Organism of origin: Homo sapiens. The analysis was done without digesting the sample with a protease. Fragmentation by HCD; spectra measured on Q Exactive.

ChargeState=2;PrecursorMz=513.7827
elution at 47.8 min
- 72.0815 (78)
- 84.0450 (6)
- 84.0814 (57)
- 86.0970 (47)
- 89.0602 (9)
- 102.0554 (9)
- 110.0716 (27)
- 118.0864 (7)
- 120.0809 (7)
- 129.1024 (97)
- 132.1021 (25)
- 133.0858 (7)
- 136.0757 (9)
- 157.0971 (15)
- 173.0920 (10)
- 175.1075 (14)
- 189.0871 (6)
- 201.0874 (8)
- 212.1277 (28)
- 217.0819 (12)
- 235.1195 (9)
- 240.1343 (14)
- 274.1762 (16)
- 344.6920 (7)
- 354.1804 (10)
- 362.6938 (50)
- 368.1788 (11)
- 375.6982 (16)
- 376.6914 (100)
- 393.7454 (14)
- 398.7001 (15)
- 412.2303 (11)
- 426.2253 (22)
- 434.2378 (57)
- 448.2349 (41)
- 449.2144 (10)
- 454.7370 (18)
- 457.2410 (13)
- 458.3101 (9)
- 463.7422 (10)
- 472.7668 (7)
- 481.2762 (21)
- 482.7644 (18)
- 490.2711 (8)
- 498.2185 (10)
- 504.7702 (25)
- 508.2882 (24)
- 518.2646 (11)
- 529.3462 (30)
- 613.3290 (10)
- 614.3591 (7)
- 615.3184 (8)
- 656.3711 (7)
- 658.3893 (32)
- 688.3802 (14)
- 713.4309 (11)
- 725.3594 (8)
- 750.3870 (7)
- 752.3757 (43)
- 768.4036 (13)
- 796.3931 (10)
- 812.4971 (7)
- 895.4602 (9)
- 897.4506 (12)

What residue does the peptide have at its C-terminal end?
Leucine or isoleucine, i.e. L/I.

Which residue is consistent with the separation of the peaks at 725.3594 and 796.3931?
It works out to 71.0337, which fits alanine (A) (residue mass 71.0371).

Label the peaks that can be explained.
132.1021 -> y1+ +L | 458.3101 -> y4+ +RAV | 529.3462 -> y5+ +A | 658.3893 -> y6+ +E | 393.7454 -> y7++ +K | 498.2185 -> b4+ | 725.3594 -> b6+ +AR | 796.3931 -> b7+ +A | 398.7001 -> b7++ | 895.4602 -> b8+ +V | 448.2349 -> b8++ | 354.1804 -> b6-H2O++ | 84.0450 -> a1+ | 768.4036 -> a7+ | 504.7702 -> p-H2O++ | 72.0815 -> imm V | 84.0814 -> imm K-NH3 | 86.0970 -> imm L/I | 102.0554 -> imm E

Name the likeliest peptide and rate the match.
(-17.03)-QEKEARAVL
Est. probability: 0.99